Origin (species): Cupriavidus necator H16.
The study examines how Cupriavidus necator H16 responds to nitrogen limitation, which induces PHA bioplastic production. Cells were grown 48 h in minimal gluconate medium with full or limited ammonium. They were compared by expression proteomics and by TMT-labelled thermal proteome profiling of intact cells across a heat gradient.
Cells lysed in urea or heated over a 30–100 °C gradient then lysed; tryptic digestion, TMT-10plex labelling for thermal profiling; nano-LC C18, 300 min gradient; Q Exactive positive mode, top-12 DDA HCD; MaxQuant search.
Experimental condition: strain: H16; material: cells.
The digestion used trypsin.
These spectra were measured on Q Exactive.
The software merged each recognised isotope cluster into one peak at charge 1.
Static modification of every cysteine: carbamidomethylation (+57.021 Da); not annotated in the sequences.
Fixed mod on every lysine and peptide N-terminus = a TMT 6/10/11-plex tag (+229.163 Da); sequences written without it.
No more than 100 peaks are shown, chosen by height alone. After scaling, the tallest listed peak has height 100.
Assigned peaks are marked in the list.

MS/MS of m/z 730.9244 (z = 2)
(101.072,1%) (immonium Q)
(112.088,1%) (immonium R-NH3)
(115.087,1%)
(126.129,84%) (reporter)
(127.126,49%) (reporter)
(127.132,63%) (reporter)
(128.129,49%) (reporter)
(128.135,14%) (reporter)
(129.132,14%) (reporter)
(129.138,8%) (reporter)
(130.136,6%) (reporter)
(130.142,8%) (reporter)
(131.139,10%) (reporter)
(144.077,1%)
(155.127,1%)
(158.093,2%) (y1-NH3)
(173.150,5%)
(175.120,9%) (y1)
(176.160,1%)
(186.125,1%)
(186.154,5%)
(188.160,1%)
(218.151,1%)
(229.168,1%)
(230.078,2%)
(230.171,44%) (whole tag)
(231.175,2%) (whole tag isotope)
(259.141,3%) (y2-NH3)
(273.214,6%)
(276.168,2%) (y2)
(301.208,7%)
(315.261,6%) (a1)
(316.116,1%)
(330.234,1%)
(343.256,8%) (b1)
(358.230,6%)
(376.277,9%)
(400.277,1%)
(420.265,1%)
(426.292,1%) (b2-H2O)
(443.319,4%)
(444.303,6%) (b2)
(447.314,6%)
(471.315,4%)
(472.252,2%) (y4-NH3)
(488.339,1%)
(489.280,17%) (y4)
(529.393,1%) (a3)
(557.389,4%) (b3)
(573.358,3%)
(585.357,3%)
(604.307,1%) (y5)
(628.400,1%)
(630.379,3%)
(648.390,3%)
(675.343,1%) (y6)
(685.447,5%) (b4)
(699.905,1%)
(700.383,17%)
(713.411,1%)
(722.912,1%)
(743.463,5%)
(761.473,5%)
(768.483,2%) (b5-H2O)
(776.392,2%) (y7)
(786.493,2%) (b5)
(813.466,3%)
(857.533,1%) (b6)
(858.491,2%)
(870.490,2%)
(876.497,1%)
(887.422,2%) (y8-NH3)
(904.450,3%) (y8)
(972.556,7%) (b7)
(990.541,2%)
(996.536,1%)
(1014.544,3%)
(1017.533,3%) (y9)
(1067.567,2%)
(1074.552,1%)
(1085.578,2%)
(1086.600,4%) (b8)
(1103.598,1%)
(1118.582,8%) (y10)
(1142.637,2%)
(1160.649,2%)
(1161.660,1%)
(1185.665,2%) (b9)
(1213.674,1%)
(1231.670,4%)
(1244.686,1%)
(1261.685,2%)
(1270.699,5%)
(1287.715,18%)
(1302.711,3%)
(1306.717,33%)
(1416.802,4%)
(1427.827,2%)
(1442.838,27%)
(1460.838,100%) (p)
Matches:
1. LTIQTADNVTR (high)
Mods: only the fixed ones | Mass error: +9.9 ppm | Share of listed intensity explained: 71% | Order not fixed by the main ion series: none